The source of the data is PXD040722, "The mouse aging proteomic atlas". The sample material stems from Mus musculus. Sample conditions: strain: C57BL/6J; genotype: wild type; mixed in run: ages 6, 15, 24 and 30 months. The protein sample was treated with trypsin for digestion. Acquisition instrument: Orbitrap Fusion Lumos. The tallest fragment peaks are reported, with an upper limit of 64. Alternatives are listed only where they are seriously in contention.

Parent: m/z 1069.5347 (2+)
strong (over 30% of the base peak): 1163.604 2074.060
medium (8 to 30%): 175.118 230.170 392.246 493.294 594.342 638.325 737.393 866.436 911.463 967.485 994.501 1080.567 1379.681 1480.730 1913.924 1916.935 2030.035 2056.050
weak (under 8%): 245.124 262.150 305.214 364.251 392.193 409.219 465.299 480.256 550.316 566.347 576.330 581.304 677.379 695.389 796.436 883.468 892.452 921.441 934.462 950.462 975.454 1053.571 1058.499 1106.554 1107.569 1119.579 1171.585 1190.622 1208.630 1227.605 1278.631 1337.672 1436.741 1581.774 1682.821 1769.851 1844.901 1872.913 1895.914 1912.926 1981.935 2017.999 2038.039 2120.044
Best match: (+304.21)-STTTTDM(+15.99)ITEVGTAFSR
Reliability: 0.99
Modified residues: a TMTpro tag on the N-terminus and oxidation on M7
Formula: C83[13C]7H149N21[15N]2O34S
Calculated mass: 2137.0534 Da
Backbone bonds with an ion: 16 of 16
Protein: ATP-dependent (S)-NAD(P)H-hydrate dehydratase (Naxd, Q9CZ42)
Protein's organism: Mus musculus
Observed mass: 2137.055 Da
Residues whose order the peaks leave open: none
Matched peaks: y1 at 175.118 | y2-NH3 at 245.124 | y2 at 262.150 | whole tag at 305.214 | a1 at 364.251 | y3-NH3 at 392.193 | b1 at 392.246 | y3 at 409.219 | a2 at 465.299 | y4 at 480.256 | b2 at 493.294 | a3 at 566.347 | b3-H2O at 576.330 | y5 at 581.304 | b3 at 594.342 | y6 at 638.325 | b4-H2O at 677.379 | b4 at 695.389 | y7 at 737.393 | b5 at 796.436 | y8 at 866.436 | a6 at 883.468 | b6 at 911.463 | y9-NH3 at 950.462 | y9 at 967.485 | b7-CH4SO at 994.501 | b7 at 1058.499 | y10 at 1080.567 | y11-CH4SO at 1163.604 | b8 at 1171.585 | b9-CH4SO at 1208.630 | y11 at 1227.605 | y12-CH4SO at 1278.631 | b10-CH4SO at 1337.672 | y13-CH4SO at 1379.681 | b11-CH4SO at 1436.741 | y14-CH4SO at 1480.730 | y15-CH4SO at 1581.774 | y16-CH4SO at 1682.821